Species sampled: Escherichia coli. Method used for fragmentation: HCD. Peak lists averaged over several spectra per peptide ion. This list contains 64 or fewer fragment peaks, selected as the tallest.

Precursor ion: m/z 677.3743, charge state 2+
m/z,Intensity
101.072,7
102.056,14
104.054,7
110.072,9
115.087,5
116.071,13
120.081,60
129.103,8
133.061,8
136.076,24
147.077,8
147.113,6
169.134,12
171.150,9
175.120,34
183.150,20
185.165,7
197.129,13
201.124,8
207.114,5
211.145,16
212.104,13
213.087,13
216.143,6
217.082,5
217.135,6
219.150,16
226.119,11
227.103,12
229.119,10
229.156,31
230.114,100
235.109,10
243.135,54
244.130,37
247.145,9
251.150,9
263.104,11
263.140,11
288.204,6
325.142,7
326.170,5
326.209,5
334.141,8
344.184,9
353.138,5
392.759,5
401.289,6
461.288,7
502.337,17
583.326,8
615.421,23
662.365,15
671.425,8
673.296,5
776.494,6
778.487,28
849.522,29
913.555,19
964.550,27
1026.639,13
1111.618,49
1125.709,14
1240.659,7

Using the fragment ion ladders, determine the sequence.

Precursor neutral mass is 1352.734 Da (m/z 677.3743, charge state 2+).

The y ions, taken from the C-terminus, build up from water plus a proton (19.018):
y1 175.120: +156.102 = R
y2 288.204: +113.084 = L/I
y3 401.289: +113.085 = L/I
y4 502.337: +101.048 = T
y5 615.421: +113.084 = L/I
y6 778.487: +163.066 = Y
y7 849.522: +71.035 = A
y8 964.550: +115.028 = D
y9 1111.618: +147.068 = F
y10 1240.659: +129.041 = E
Step from the last y ion to MH+: 113.08 = L/I

The peptide assignment is LEFDAYLTLLR, for which the calculated mass is 1352.734 Da. These steps cannot tell L from I.

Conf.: very strong
Peak identities: 102.056 -> immonium E, 120.081 -> immonium F, 136.076 -> immonium Y, 175.120 -> y_1, 243.135 -> b_2, 288.204 -> y_2, 334.141 -> internal-FDA, 401.289 -> y_3, 502.337 -> y_4, 615.421 -> y_5, 778.487 -> y_6, 849.522 -> y_7, 964.550 -> y_8, 1111.618 -> y_9, 1240.659 -> y_10